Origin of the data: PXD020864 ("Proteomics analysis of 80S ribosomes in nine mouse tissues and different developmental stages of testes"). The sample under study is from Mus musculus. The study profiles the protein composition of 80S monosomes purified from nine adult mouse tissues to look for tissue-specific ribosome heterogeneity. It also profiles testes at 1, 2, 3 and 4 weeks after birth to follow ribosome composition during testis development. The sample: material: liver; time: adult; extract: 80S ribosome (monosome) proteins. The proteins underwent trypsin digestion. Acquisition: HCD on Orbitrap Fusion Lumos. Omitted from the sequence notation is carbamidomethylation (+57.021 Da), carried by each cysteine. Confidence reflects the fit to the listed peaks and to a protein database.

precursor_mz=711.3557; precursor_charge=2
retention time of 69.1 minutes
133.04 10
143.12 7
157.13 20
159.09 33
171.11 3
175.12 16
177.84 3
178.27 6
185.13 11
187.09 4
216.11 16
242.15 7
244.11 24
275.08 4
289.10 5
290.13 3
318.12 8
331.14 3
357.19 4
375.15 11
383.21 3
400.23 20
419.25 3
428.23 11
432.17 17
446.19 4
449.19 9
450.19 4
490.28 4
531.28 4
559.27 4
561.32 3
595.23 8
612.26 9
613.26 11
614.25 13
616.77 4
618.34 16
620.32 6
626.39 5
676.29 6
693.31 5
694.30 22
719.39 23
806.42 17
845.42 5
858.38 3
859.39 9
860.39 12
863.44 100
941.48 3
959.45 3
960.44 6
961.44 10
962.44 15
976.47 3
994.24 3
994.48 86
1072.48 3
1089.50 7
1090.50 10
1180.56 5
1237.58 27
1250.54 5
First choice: ALGWMGSTGAALMR (prob. 99%)
Precursor error: +0.9 ppm
Intensity explained: 65%
Backbone bonds with an ion: 11 of 13
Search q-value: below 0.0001
Neutral mass: 1420.697 Da
Interpreted peaks: 175.12 y1 | 419.25 y3 | 490.28 y4 | 561.32 y5 | 618.34 y6 | 719.39 y7 | 806.42 y8 | 863.44 y9 | 994.48 y10 | 1180.56 y11 | 1237.58 y12 | 185.13 b2 | 242.15 b3 | 428.23 b4 | 559.27 b5 | 845.42 y9-H2O | 976.47 y10-H2O | 157.13 a2 | 400.23 a4 | 531.28 a5 | 143.12 internal LG-CO | 171.11 internal LG | 216.11 internal GW-CO | 244.11 internal GW | 357.19 internal LGW | 375.15 internal GWM | 159.09 imm. W